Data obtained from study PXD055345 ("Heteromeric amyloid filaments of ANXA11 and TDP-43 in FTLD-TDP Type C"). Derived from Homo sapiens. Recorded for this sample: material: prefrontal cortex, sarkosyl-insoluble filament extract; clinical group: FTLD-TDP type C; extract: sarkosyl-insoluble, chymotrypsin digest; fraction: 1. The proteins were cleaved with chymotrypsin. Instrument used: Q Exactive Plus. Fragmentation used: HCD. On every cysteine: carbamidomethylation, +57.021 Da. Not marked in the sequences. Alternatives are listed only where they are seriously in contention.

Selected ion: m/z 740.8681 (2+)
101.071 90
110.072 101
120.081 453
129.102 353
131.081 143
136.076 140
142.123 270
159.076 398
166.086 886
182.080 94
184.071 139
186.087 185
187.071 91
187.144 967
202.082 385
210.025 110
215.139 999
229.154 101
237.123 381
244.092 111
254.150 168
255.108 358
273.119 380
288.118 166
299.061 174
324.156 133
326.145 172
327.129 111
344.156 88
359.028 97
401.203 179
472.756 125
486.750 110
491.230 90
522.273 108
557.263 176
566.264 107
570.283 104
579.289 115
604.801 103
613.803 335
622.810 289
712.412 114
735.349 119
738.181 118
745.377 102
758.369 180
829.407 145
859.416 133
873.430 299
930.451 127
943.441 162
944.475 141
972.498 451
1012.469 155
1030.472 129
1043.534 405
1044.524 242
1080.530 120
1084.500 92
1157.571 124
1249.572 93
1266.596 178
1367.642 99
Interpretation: ITGESKEQVANSAF (weak, 45%); else ITGETKDQVANSAF (weak, 40%)
The evidence is split between these peptides.
Assigned peaks (top candidate):
101.071 90 immonium Q
110.072 101 unassigned
120.081 453 immonium F
129.102 353 unassigned
131.081 143 int(TG-CO)
136.076 140 unassigned
142.123 270 unassigned
159.076 398 int(TG)
166.086 886 y1
182.080 94 unassigned
184.071 139 int(NS-H2O)
186.087 185 int(AN)
187.071 91 int(GE)
187.144 967 a2
202.082 385 int(NS)
210.025 110 unassigned
215.139 999 b2
229.154 101 unassigned
237.123 381 y2
244.092 111 unassigned
254.150 168 b3-H2O
255.108 358 int(ANS-H2O)
273.119 380 int(ANS)
288.118 166 int(TGE)
299.061 174 unassigned
324.156 133 y3
326.145 172 unassigned
327.129 111 unassigned
344.156 88 int(ANSA)
359.028 97 unassigned
401.203 179 b4
472.756 125 unassigned
486.750 110 b9++
491.230 90 unassigned
522.273 108 b10++
557.263 176 unassigned
566.264 107 unassigned
570.283 104 b11-H2O++
579.289 115 b11++
604.801 103 unassigned
613.803 335 b12-H2O++
622.810 289 b12++
712.412 114 unassigned
735.349 119 unassigned
738.181 118 unassigned
745.377 102 b7
758.369 180 unassigned
829.407 145 unassigned
859.416 133 unassigned
873.430 299 b8
930.451 127 unassigned
943.441 162 unassigned
944.475 141 unassigned
972.498 451 b9
1012.469 155 unassigned
1030.472 129 unassigned
1043.534 405 b10
1044.524 242 unassigned
1080.530 120 y10
1084.500 92 unassigned
1157.571 124 b11
1249.572 93 y12-NH3
1266.596 178 y12
1367.642 99 y13